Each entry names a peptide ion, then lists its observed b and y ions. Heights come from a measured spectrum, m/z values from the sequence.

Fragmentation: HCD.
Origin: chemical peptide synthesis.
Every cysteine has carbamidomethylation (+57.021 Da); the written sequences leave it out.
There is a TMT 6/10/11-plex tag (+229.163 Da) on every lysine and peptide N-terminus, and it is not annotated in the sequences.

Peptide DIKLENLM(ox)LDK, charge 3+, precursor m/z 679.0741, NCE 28
MZ=345.197|INT=270 <b1+>
MZ=376.215|INT=80 <y4++>
MZ=376.276|INT=949 <y1+>
MZ=408.273|INT=180 <b3++>
MZ=432.757|INT=70 <y5++>
MZ=458.281|INT=80 <b2+>
MZ=464.815|INT=200 <b4++>
MZ=489.778|INT=30 <y6++>
MZ=491.303|INT=320 <y2+>
MZ=529.337|INT=909 <b5++>
MZ=586.358|INT=709 <b6++>
MZ=604.387|INT=410 <y3+>
MZ=610.842|INT=20 <y8++>
MZ=642.900|INT=999 <b7++>
MZ=716.418|INT=529 <b8++>
MZ=751.422|INT=200 <y4+>
MZ=772.960|INT=250 <b9++>
MZ=789.470|INT=60 <y9++>
MZ=830.473|INT=450 <b10++>
MZ=846.013|INT=140 <y10++>
MZ=864.506|INT=70 <y5+>
MZ=978.549|INT=90 <y6+>
MZ=1220.676|INT=40 <y8+>
MZ=1284.793|INT=30 <b7+>

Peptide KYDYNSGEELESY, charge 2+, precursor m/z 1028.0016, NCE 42
MZ=182.081|INT=510 <y1+>
MZ=269.113|INT=255 <y2+>
MZ=587.428|INT=340 <b1+>
MZ=615.332|INT=425 <b6++>
MZ=643.843|INT=617 <b7++>
MZ=708.364|INT=999 <b8++>
MZ=772.885|INT=340 <b9++>
MZ=865.518|INT=468 <b3+>
MZ=1028.582|INT=64 <b4+>
MZ=1142.625|INT=128 <b5+>
MZ=1229.657|INT=64 <b6+>
MZ=1286.678|INT=43 <b7+>
MZ=1415.721|INT=64 <b8+>
MZ=1544.763|INT=21 <b9+>

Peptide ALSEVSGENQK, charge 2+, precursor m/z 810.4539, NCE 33
MZ=301.207|INT=869 <b1+>
MZ=376.276|INT=609 <y1+>
MZ=414.291|INT=629 <b2+>
MZ=501.323|INT=410 <b3+>
MZ=504.334|INT=160 <y2+>
MZ=618.377|INT=400 <y3+>
MZ=630.366|INT=999 <b4+>
MZ=729.434|INT=689 <b5+>
MZ=804.441|INT=430 <y5+>
MZ=816.466|INT=270 <b6+>
MZ=891.473|INT=929 <y6+>
MZ=990.542|INT=490 <y7+>
MZ=1002.531|INT=300 <b8+>
MZ=1116.573|INT=130 <b9+>
MZ=1119.584|INT=160 <y8+>
MZ=1206.616|INT=809 <y9+>
MZ=1319.700|INT=420 <y10+>